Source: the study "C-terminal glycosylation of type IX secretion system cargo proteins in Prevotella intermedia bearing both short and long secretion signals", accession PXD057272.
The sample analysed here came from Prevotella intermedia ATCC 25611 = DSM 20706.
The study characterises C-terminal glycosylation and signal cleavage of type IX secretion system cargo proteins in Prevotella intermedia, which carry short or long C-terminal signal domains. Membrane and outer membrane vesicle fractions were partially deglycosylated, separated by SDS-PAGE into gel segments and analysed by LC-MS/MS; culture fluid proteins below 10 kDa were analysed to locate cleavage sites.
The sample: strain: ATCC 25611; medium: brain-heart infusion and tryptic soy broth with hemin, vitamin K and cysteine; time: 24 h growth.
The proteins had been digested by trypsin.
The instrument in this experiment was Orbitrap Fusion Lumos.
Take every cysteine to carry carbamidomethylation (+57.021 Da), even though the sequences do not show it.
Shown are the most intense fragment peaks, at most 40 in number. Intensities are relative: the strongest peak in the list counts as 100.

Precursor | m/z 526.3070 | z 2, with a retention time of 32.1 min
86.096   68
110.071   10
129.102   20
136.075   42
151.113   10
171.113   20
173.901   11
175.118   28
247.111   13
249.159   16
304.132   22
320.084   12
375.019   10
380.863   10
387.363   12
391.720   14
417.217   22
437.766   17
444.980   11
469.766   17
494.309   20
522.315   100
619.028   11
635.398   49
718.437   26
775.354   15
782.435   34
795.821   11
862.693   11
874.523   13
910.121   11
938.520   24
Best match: IGVM[+15.9949]LPLHR
Estimated probability: 99%
Elemental formula: C47H82N14O11S | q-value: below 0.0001 | Order not shown by the fragments: P6-H8
Matched peaks:
ion	m/z
y4	522.315
immonium L/I	86.096
y5	635.398
y6	782.435
y1	175.118
y6-CH4SO	718.437
y8	938.520
GVM[+15.9949] internal	304.132
b4	417.217
b2	171.113
precursor-CH4SO++	494.309
y8-CH4SO++	437.766
y8++	469.766
y6++	391.720
VM[+15.9949] internal	247.111
y8-CH4SO	874.523
immonium H	110.071